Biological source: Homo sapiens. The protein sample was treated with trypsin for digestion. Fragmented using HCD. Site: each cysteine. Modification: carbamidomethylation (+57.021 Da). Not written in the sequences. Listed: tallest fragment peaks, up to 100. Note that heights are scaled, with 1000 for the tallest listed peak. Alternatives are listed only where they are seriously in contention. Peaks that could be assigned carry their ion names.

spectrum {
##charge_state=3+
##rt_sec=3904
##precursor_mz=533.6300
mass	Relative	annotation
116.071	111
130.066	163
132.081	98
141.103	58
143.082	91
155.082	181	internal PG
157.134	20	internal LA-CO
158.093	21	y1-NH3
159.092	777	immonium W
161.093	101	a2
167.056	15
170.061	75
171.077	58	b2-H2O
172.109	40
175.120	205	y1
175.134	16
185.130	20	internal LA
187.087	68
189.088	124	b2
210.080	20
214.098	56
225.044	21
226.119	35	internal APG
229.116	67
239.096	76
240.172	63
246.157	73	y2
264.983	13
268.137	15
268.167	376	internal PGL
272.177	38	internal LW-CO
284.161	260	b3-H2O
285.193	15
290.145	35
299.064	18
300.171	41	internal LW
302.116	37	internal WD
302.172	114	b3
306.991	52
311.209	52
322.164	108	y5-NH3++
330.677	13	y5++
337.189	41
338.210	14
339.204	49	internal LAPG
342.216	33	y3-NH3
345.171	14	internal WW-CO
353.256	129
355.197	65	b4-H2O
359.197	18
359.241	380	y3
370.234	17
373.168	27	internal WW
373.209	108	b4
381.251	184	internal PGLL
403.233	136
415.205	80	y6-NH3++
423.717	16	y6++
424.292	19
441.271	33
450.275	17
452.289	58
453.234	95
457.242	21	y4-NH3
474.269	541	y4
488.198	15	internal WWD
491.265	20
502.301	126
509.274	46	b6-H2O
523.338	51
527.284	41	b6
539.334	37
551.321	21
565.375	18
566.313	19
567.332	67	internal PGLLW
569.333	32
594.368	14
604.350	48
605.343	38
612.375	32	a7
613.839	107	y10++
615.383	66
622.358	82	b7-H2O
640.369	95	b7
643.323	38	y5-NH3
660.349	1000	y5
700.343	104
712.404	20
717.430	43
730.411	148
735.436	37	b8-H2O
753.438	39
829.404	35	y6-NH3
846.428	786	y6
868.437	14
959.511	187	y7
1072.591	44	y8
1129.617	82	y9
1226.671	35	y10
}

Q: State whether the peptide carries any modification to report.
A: No, none.

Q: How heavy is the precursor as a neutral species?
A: It is 1597.868 Da, since (m/z − 1.00728) × 3 gives that value.

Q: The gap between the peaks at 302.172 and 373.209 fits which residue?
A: The difference is 71.037, which corresponds to alanine (A), residue mass 71.037.

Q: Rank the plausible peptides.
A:
1. STLAPGLLWWDLAR (near certain, 99%)

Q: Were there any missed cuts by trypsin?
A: Zero missed sites.

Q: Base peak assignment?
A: m/z 660.349 is due to y5, that is, the last 5 residues (WDLAR), charge 1+.

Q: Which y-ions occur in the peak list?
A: y1, y2, y3, y4, y5, y6, y7, y8, y9 and y10.